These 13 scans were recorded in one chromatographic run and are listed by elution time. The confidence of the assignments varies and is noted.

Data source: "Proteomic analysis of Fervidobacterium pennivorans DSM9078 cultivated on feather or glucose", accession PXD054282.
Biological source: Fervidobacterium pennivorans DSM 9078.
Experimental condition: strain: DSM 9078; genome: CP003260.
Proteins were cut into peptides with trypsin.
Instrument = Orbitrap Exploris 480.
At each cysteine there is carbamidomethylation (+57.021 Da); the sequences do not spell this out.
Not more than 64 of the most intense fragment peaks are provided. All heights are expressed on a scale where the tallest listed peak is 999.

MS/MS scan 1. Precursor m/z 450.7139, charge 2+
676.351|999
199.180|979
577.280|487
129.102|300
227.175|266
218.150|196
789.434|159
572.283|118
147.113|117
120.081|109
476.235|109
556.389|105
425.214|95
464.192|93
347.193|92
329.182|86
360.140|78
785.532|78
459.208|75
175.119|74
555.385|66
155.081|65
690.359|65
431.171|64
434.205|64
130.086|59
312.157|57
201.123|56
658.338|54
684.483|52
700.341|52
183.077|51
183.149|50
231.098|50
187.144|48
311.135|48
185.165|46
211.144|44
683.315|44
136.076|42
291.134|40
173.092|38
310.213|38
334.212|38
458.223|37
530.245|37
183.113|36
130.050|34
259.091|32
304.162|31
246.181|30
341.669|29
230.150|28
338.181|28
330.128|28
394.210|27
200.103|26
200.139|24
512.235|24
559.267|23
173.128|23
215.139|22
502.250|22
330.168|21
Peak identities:
imm F: 120.081
imm Y: 136.076
a2: 173.092
y1: 175.119
b2-18: 183.077
b3-18: 311.135
y2: 338.181
y5-18^2: 341.669
y3: 425.214
y4: 572.283
y5-17: 683.315
y5: 700.341
Sequence: EAQFSYR, 85%; other, 15%
Chemical formula: C40H57N11O13
Theoretical neutral mass: 899.4137 Da
Intensity explained: 11%
Bonds covered: 5 of 6
Source protein: UDP-N-acetylenolpyruvoylglucosamine reductase (murB, H9UBK7)
Termini: one end was not made by the enzyme
Order not shown by the fragments: E1-A2

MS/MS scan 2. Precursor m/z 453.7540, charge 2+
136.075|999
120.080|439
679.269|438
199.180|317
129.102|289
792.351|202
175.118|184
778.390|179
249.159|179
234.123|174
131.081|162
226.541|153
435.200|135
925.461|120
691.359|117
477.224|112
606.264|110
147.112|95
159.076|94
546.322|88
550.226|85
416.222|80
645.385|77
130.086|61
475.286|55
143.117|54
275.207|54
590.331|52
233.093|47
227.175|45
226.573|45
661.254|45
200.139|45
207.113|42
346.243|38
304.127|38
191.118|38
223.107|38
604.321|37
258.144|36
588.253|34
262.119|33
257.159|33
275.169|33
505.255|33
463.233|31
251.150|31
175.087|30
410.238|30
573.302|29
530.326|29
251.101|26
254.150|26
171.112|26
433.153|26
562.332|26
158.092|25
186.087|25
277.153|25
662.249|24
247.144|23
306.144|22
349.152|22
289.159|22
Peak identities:
imm F: 120.080
y1-18: 129.102
y1-17: 130.086
y1: 147.112
a2: 234.123
y2-18: 257.159
y2-17: 258.144
b2: 262.119
y2: 275.169
y4: 475.286
y5: 546.322
y6: 645.385
Sequence: NFVATVQK, 80%; other, 20%

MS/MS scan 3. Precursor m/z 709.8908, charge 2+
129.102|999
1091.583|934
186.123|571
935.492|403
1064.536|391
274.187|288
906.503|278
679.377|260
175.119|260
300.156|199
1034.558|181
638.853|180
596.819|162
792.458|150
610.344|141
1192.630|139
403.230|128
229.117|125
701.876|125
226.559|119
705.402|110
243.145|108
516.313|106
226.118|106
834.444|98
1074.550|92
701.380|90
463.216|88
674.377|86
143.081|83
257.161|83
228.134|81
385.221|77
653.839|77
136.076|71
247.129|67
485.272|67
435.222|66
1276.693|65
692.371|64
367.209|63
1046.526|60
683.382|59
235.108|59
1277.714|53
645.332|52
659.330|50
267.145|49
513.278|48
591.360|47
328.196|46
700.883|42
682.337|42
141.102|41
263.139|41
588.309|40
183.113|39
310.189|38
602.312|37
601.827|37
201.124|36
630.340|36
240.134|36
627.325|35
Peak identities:
imm Y: 136.076
b2: 143.081
y1: 175.119
GK internal: 186.123
EV-28 internal: 201.124
NL internal: 228.134
EV internal: 229.117
GKG internal: 243.145
y2-17: 257.161
y2: 274.187
b4-18: 310.189
b4: 328.196
b5-18: 367.209
b5: 385.221
y3: 403.230
b6: 513.278
y4: 516.313
y10-17^2: 601.827
y10^2: 610.344
b7: 627.325
y11-17^2: 630.340
y11^2: 638.853
y12^2: 674.377
y5: 679.377
parent-18^2: 700.883
parent-17^2: 701.380
parent-17^2 isotope: 701.876
y6: 792.458
y7: 906.503
y8: 1034.558
y9-17: 1074.550
y9: 1091.583
y11: 1276.693
Sequence: AAGKGQNLYIEVR, 99%
Chemical formula: C62H103N19O19
Theoretical neutral mass: 1417.7678 Da
Intensity explained: 56%
Bonds covered: 12 of 12
Source protein: Uncharacterized protein (Ferpe_1343, H9UD27)
Termini: one end was not made by the enzyme
Order not shown by the fragments: none

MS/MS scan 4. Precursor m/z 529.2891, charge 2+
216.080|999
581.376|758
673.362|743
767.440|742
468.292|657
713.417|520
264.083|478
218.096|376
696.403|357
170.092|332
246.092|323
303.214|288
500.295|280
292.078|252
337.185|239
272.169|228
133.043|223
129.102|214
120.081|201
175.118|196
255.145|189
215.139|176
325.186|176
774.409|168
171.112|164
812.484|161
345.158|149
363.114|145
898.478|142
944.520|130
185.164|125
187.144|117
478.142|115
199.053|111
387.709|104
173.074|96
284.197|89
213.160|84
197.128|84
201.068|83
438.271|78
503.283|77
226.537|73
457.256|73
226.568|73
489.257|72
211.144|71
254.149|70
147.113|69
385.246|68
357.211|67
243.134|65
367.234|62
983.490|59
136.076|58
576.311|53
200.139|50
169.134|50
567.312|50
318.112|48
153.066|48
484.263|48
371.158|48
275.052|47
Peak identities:
y1-18: 129.102
y1: 147.113
a2: 218.096
b2: 246.092
b3: 345.158
y6^2: 357.211
y4: 503.283
y6: 713.417
y7: 812.484
Sequence: NMVPLNIEK, 40%; other, 60%

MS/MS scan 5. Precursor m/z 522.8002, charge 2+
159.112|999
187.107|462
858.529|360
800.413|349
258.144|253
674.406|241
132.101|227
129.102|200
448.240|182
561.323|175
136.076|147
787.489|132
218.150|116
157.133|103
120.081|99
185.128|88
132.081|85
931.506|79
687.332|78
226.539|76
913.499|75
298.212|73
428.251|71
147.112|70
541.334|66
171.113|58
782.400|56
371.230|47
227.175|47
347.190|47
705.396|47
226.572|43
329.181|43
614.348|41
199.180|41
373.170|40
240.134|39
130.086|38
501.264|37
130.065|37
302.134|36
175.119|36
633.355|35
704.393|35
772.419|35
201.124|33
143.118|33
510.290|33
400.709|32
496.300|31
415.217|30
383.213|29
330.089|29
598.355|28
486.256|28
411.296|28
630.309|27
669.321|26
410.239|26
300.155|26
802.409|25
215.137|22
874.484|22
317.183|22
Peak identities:
y1: 132.101
a2: 143.118
b2: 171.113
y2-18: 227.175
IGS-18 internal: 240.134
IGS internal: 258.144
b3: 300.155
EKI internal: 371.230
IGSD internal: 373.170
b8^2: 400.709
b4-18: 410.239
b4: 428.251
y5-18: 486.256
b5: 541.334
b6: 598.355
a8: 772.419
b8-18: 782.400
b8: 800.413
y8: 874.484
b9: 913.499
y9: 931.506
Sequence: IGEKIGSDIL, 99%
Chemical formula: C46H81N11O16
Theoretical neutral mass: 1043.5863 Da
Intensity explained: 27%
Bonds covered: 8 of 9
Source protein: Zn-dependent protease-like protein (Ferpe_1908, H9UEL4)
Termini: one end was not made by the enzyme
Order not shown by the fragments: S7-D8

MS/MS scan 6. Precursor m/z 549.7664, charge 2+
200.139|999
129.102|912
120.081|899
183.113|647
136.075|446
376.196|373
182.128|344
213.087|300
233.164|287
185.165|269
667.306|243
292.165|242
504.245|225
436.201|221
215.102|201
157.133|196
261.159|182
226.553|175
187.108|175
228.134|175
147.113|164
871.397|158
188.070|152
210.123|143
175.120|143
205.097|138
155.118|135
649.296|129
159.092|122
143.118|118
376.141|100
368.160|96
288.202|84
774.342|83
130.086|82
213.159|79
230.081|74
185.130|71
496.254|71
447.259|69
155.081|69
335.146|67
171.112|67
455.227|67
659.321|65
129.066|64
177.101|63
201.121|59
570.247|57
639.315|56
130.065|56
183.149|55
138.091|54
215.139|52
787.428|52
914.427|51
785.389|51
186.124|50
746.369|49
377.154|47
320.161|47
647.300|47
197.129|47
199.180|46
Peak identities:
imm Y: 136.075
imm W: 159.092
a2: 200.139
y1: 205.097
b2-18: 210.123
b2: 228.134
y2: 368.160
y6^2: 436.201
YKY internal: 455.227
y3: 496.254
PDYK internal: 504.245
y4: 659.321
PDYKY internal: 667.306
y5: 774.342
y6: 871.397
Sequence: QVPDYKYW, 95%
Chemical formula: C54H71N11O14
Theoretical neutral mass: 1097.5182 Da
Intensity explained: 29%
Bonds covered: 6 of 7
Source protein: ABC-type dipeptide transport system, periplasmic component (Ferpe_1462, H9UDD8)
Termini: one end was not made by the enzyme
Order not shown by the fragments: Q1-V2

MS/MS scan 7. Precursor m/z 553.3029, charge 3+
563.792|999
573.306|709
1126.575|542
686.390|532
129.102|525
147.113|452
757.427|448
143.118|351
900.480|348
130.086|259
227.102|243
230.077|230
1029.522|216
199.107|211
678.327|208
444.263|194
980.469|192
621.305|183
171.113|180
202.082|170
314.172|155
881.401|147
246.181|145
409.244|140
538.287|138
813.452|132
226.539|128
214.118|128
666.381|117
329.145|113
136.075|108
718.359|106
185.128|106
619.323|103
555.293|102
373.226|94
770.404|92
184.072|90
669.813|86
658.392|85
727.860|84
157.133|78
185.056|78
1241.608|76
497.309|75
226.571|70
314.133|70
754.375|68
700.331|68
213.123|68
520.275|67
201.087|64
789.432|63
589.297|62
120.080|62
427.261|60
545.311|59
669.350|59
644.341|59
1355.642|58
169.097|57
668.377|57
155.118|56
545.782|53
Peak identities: no assignments
Sequence: unassigned

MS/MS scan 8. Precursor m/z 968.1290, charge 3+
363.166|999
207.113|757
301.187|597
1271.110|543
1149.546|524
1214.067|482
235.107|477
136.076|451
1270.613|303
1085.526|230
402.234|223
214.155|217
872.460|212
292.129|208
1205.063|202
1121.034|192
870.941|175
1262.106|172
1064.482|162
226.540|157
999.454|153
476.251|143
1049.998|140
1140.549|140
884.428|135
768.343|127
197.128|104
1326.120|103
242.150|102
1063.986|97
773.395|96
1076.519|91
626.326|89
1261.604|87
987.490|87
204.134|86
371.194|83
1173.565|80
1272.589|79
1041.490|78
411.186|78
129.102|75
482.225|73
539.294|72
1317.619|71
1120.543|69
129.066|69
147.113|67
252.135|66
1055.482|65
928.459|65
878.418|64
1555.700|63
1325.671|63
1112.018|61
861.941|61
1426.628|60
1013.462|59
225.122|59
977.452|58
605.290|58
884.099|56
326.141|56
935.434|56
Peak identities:
GA internal: 129.066
y1-18: 129.102
imm Y: 136.076
y1: 147.113
y2: 204.134
a2: 207.113
QI-28 internal: 214.155
b2: 235.107
QI internal: 242.150
YQ internal: 292.129
y3: 301.187
b3: 363.166
QIE internal: 371.194
y4: 402.234
b4: 476.251
y5: 539.294
b5: 605.290
y6: 626.326
y7: 773.395
y16-18^2: 861.941
y16^2: 870.941
y8: 872.460
y17^2: 928.459
y9: 987.490
y19-17^2: 1041.490
y19^2: 1049.998
y20-18^2: 1076.519
y20^2: 1085.526
y21-18^2: 1112.018
y21^2: 1121.034
y22-18^2: 1140.549
y22^2: 1149.546
y10: 1173.565
y23-18^2: 1205.063
y23^2: 1214.067
y24-18^2: 1261.604
y24-17^2: 1262.106
y24^2: 1270.613
y24^2 isotope: 1271.110
y25-17^2: 1326.120
Sequence: AYQIEGAANEDGRGPSIWDVFSHTPGK, 99%
Chemical formula: C128H188N36O42
Theoretical neutral mass: 2901.3682 Da
Intensity explained: 81%
Bonds covered: 19 of 26
Source protein: Beta-glucosidase (Ferpe_0040, H9U9K9)
Termini: one end was not made by the enzyme
Order not shown by the fragments: A1-Y2, N9-E10, G12-I17

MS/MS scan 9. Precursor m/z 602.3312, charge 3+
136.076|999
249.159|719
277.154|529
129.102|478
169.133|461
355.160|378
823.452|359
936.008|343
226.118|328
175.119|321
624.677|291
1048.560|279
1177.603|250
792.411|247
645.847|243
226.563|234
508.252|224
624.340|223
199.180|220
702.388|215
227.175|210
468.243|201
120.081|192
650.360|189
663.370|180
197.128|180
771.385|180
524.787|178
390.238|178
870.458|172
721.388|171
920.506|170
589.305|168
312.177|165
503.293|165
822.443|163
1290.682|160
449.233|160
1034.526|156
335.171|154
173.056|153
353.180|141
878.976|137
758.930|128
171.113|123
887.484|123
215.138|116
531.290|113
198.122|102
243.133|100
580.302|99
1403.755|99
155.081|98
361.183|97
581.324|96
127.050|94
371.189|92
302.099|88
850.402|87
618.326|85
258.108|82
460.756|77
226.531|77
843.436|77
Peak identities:
imm F: 120.081
y1: 175.119
y5: 503.293
y6: 650.360
y7: 721.388
b7: 771.385
y8: 822.443
b8: 870.458
Sequence: KLDDAEVVITAFGTVAR, 90%
Chemical formula: C80H133N21O26
Theoretical neutral mass: 1803.9731 Da
Intensity explained: 12%
Bonds covered: 7 of 16
Source protein: 2-oxoacid:ferredoxin oxidoreductase, alpha subunit (Ferpe_0349, H9UAE7)
Termini: one end was not made by the enzyme
Order not shown by the fragments: K1-V7, G13-A16

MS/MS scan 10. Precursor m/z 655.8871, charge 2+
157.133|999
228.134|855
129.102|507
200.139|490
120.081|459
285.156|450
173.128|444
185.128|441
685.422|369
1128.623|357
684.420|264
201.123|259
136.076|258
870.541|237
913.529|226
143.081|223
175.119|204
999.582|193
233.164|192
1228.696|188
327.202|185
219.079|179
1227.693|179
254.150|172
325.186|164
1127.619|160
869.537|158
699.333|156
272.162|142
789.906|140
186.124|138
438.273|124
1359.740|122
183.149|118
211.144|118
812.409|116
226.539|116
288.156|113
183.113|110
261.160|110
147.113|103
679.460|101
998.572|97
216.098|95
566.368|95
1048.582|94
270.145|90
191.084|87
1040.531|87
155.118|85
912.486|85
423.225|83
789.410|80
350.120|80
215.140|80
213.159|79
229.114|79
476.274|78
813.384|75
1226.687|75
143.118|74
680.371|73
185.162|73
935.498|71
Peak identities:
a2: 200.139
b2: 228.134
b3: 285.156
y4: 476.274
y8: 913.529
Sequence: NIGIPLNLKLTD, 40%; other, 60%

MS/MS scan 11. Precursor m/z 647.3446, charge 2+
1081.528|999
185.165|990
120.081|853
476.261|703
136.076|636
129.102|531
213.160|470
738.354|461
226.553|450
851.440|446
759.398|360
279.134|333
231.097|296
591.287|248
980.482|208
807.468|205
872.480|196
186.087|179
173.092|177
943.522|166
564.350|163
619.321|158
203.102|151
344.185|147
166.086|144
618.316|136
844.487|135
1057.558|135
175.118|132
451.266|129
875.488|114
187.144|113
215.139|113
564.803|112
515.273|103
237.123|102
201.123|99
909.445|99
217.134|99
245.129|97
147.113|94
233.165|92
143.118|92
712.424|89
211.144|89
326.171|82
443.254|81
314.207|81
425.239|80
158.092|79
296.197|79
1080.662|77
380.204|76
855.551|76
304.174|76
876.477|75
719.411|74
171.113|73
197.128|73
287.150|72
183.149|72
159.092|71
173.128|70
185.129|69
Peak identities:
imm F: 120.081
y2: 173.092
a2: 185.165
IT-28 internal: 187.144
IT-18 internal: 197.128
TE-28 internal: 203.102
b2: 213.160
IT internal: 215.139
TE internal: 231.097
b3-18: 296.197
FR internal: 304.174
b3: 314.207
b4-18: 425.239
b4: 443.254
y4: 476.261
y5: 591.287
y6: 738.354
y7: 851.440
y8: 980.482
y9: 1081.528
Sequence: VITELFDFRPG, 99%
Chemical formula: C61H92N14O17
Theoretical neutral mass: 1292.6765 Da
Intensity explained: 50%
Bonds covered: 7 of 10
Source protein: S-adenosylmethionine synthase (metK, H9UAG0)
Termini: one end was not made by the enzyme
Order not shown by the fragments: V1-I2, F8-R9, P10-G11

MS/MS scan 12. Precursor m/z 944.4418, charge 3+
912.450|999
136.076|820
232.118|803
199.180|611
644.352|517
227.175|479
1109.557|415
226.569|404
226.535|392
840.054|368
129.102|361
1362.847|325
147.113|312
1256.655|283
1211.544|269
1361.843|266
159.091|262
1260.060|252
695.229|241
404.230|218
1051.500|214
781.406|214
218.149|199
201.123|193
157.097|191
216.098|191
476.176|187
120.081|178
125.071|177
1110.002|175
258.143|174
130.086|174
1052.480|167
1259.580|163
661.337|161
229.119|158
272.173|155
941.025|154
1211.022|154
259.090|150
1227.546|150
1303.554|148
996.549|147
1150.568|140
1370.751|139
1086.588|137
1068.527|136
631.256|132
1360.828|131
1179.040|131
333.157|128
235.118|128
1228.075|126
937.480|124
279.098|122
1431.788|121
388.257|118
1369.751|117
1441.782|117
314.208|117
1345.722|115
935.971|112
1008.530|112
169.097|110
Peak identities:
y1-18: 129.102
y1-17: 130.086
imm Y: 136.076
y1: 147.113
imm W: 159.091
a2: 199.180
y2-17: 201.123
y2: 218.149
b2: 227.175
b3: 314.208
y3: 404.230
y5: 661.337
y15^2: 912.450
y7: 937.480
y17^2: 1051.500
y8: 1068.527
y20-64^2: 1179.040
y20^2: 1211.022
y21^2: 1259.580
Sequence: LLSPGM[+15.9949]DYDPMRAQTAMYIEQWAK, 80%; LLSP[+15.9949]GMDYDPMRAQTAMYIEQWAK, 5%
The site of the modification is ambiguous.
Source protein: ABC-type dipeptide transport system, periplasmic component (Ferpe_1462, H9UDD8)

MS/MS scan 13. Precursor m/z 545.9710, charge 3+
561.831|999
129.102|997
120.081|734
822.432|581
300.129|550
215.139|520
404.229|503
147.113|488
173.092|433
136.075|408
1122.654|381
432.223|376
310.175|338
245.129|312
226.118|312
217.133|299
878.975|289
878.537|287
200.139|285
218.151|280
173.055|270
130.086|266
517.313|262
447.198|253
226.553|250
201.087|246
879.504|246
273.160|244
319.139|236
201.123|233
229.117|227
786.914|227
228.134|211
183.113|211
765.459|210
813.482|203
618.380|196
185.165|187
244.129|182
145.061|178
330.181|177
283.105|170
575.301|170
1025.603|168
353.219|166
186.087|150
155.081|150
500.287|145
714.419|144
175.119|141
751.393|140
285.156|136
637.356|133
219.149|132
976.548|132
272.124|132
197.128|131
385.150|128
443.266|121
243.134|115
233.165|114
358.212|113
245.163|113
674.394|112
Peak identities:
imm F: 120.081
y1-18: 129.102
y1-17: 130.086
imm Y: 136.075
a2: 145.061
y1: 147.113
b2: 173.055
a3: 244.129
b3: 272.124
y2: 310.175
LPF internal: 358.212
b9^2: 500.287
y9^2: 561.831
y10^2: 618.380
y5: 637.356
PFLKEV internal: 714.419
y6: 765.459
y7: 878.537
y8: 1025.603
y9: 1122.654
Sequence: DGVQ[+0.9840]LPFLKEVVYK, 98%
Chemical formula: C78H122N16O22
Theoretical neutral mass: 1634.8920 Da
Intensity explained: 39%
Bonds covered: 10 of 13
Source protein: ABC-type dipeptide transport system, periplasmic component (Ferpe_1837, H9UEE5)
Order not shown by the fragments: D1-G2, E10-V12